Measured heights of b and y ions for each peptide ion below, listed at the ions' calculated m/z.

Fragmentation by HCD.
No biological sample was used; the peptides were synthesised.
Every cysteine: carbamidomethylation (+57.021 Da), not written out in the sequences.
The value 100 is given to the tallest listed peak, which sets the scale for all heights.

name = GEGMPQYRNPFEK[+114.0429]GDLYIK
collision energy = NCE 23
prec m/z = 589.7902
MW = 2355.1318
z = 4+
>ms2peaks
147.113 2 y(1)
187.071 17 b(2)
244.093 6 b(3)
375.133 2 b(4)
475.769 2 y(7)^2+
536.344 2 y(4)
586.305 1 y(13)^3+
661.343 100 y(15)^3+
662.351 20 y(10)^2+
705.023 4 y(16)^3+
708.393 5 y(6)
724.030 47 y(17)^3+
797.423 1 y(12)^2+
878.954 4 y(13)^2+
942.984 1 y(14)^2+
950.531 2 y(7)
991.510 17 y(15)^2+
1079.573 2 y(8)

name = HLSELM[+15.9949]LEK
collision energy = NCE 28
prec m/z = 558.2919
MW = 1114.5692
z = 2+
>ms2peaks
147.113 18 y(1)
251.150 100 b(2)
276.155 10 y(2)
338.182 5 b(3)
364.176 13 b(6)^2+
389.239 8 y(3)
467.225 6 b(4)
485.239 3 b(8)^2+
536.275 5 y(4)
580.309 13 b(5)
649.359 8 y(5)
727.344 18 b(6)
778.401 5 y(6)
840.428 10 b(7)
865.434 87 y(7)
969.471 11 b(8)
978.518 32 y(8)

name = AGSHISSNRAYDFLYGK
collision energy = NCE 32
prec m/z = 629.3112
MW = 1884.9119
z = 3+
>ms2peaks
129.066 10 b(2)
147.113 57 y(1)
204.134 83 y(2)
216.098 3 b(3)
353.157 37 b(4)
367.198 50 y(3)
455.728 7 b(9)^2+
466.241 37 b(5)
480.282 7 y(4)
491.247 7 b(10)^2+
553.273 7 b(6)
572.778 7 b(11)^2+
627.350 27 y(5)
630.292 100 b(12)^2+
640.305 3 b(7)
667.330 3 y(11)^2+
703.826 80 b(13)^2+
710.846 70 y(12)^2+
742.377 10 y(6)
760.368 30 b(14)^2+
767.388 67 y(13)^2+
835.918 10 y(14)^2+
841.900 7 b(15)^2+
879.434 7 y(15)^2+
905.440 3 y(7)
976.477 3 y(8)
1259.576 7 b(12)
1406.645 7 b(13)
1519.729 7 b(14)

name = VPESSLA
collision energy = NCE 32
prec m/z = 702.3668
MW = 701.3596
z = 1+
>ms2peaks
197.128 37 b(2)
203.139 17 y(2)
326.171 53 b(3)
413.203 30 b(4)
500.235 25 b(5)
603.298 100 y(6)
613.319 28 b(6)

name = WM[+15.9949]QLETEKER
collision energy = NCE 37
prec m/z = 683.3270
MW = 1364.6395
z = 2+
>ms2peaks
175.119 44 y(1)
304.162 11 y(2)
334.122 37 b(2)
432.257 27 y(3)
462.181 13 b(3)
561.299 12 y(4)
590.287 10 y(9)^2+
662.347 52 y(5)
791.389 73 y(6)
904.473 85 y(7)
1032.532 100 y(8)
1179.567 4 y(9)

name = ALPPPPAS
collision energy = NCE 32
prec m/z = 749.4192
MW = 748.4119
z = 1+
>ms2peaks
185.128 2 b(2)
274.140 8 y(3)
282.181 1 b(3)
371.193 50 y(4)
379.234 2 b(4)
468.245 31 y(5)
476.287 1 b(5)
565.298 100 y(6)

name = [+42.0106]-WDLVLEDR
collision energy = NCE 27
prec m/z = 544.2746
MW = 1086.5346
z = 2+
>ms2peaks
175.119 6 y(1)
290.146 10 y(2)
344.124 41 b(2)
419.188 27 y(3)
457.208 53 b(3)
532.273 100 y(4)
556.277 29 b(4)
631.341 72 y(5)
669.361 3 b(5)
744.425 29 y(6)
859.452 56 y(7)

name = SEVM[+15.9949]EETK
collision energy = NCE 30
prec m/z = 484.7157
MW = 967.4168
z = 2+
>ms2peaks
147.113 17 y(1)
217.082 91 b(2)
248.160 25 y(2)
316.150 9 b(3)
327.144 1 y(5)^2+
376.678 25 y(6)^2+
377.203 6 y(3)
441.200 3 y(7)^2+
463.186 3 b(4)
506.246 26 y(4)
653.281 60 y(5)
752.349 100 y(6)
881.392 5 y(7)

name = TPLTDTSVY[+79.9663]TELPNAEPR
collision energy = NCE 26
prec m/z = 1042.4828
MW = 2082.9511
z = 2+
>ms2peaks
175.119 3 y(1)
199.108 6 b(2)
272.172 26 y(2)
312.192 7 b(3)
401.214 5 y(3)
413.239 6 b(4)
528.266 21 b(5)
629.314 21 b(6)
683.347 100 y(6)
796.431 23 y(7)
991.959 19 y(17)^2+
1026.521 25 y(9)
1058.444 14 b(9)
1269.551 46 y(10)
1288.534 7 b(11)
1368.620 8 y(11)
1401.619 17 b(12)
1455.652 25 y(12)
1556.699 17 y(13)
1671.726 8 y(14)

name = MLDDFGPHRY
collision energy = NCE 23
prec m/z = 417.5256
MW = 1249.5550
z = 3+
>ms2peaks
182.081 44 y(1)
245.132 8 b(2)
286.651 5 y(4)^2+
315.161 6 y(5)^2+
338.182 3 y(2)
388.696 32 y(6)^2+
446.209 12 y(7)^2+
475.186 3 b(4)
475.241 2 y(3)
503.723 89 y(8)^2+
560.265 100 y(9)^2+
572.294 11 y(4)
629.315 15 y(5)
776.384 4 y(6)
891.411 2 y(7)
1006.438 2 y(8)

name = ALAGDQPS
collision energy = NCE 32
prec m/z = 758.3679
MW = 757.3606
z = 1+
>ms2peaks
106.050 19 y(1)
185.128 62 b(2)
203.103 100 y(2)
256.166 31 b(3)
313.187 17 b(4)
331.161 11 y(3)
428.214 48 b(5)
503.210 3 y(5)
556.273 43 b(6)
574.247 10 y(6)
653.325 3 b(7)

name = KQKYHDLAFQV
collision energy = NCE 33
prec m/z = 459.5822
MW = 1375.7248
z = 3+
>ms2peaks
118.086 43 y(1)
246.145 2 y(2)
257.161 3 b(2)
343.193 1 b(5)^2+
400.706 6 b(6)^2+
457.248 14 b(7)^2+
492.767 100 b(8)^2+
566.301 48 b(9)^2+
630.330 6 b(10)^2+
685.378 2 b(5)
800.405 5 b(6)
913.489 2 b(7)
984.526 5 b(8)
1131.595 2 b(9)